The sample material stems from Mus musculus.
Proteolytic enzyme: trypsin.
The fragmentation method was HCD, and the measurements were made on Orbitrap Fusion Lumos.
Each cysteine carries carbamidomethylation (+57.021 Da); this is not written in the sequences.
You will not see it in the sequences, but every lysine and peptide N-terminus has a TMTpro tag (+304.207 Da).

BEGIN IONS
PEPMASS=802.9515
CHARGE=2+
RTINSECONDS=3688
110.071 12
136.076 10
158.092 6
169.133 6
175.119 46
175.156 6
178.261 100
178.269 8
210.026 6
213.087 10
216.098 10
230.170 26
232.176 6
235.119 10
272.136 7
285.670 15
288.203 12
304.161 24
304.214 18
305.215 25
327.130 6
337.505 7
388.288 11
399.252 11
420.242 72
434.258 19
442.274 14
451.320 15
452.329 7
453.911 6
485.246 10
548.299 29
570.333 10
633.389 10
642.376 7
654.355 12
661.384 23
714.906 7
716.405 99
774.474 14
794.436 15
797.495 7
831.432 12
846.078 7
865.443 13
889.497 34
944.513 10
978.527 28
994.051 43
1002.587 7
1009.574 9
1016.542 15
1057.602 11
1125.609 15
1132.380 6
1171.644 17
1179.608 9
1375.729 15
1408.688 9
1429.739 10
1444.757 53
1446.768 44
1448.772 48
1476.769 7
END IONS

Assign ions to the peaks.
y1+ at 175.119; y6+ at 716.405; y7+ at 831.432; y8+ at 944.513; y9+ at 1057.602; y10+ at 1171.644; b1+ at 434.258; b2+ at 548.299; b3+ at 661.384; b4+ at 774.474; b5+ at 889.497; b6+ at 1002.587; y1-NH3+ at 158.092; y2-NH3+ at 272.136; y4-NH3+ at 485.246; a3+ at 633.389; prec-NH3++ at 794.436; intact tag at 305.215

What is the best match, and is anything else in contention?
ENIIDLTNVNR
Chance of being right: 99%

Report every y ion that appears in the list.
y1, y6, y7, y8, y9 and y10.

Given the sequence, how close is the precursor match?
Computed m/z 802.9500, giving +1.9 ppm error.